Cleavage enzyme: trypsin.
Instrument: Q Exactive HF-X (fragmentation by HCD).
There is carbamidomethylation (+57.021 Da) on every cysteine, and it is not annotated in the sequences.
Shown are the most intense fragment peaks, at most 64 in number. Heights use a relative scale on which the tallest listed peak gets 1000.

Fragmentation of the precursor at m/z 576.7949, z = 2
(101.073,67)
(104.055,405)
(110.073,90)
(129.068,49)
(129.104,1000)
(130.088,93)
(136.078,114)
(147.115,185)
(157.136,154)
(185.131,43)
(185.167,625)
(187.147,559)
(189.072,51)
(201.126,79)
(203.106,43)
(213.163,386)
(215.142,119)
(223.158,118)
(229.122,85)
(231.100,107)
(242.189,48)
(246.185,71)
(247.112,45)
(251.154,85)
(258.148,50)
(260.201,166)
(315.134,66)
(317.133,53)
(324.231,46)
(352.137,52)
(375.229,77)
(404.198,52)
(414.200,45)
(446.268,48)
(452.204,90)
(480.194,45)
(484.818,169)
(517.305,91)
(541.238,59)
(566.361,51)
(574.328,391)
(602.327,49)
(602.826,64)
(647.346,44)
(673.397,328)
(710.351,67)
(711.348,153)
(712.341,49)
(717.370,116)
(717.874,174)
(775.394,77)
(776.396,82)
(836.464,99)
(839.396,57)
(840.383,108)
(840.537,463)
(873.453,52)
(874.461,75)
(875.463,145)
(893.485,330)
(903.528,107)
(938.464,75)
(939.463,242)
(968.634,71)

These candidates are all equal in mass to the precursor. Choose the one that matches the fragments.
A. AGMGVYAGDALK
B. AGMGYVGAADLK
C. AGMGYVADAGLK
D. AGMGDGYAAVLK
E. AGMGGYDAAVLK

The answer is AGMGYVGAADLK, option B.

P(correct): 90%
Ions assigned: 101.073 a(2), 104.055 imm(M), 129.068 b(2), 129.104 y(1)-H2O, 130.088 y(1)-NH3, 136.078 imm(Y), 147.115 y(1), 242.189 y(2)-H2O, 260.201 y(2), 315.134 int GAAD, 317.133 b(4), 352.137 int MGY, 375.229 y(3), 446.268 y(4), 452.204 a(5), 480.194 b(5), 517.305 y(5), 574.328 y(6), 673.397 y(7), 836.464 y(8), 893.485 y(9)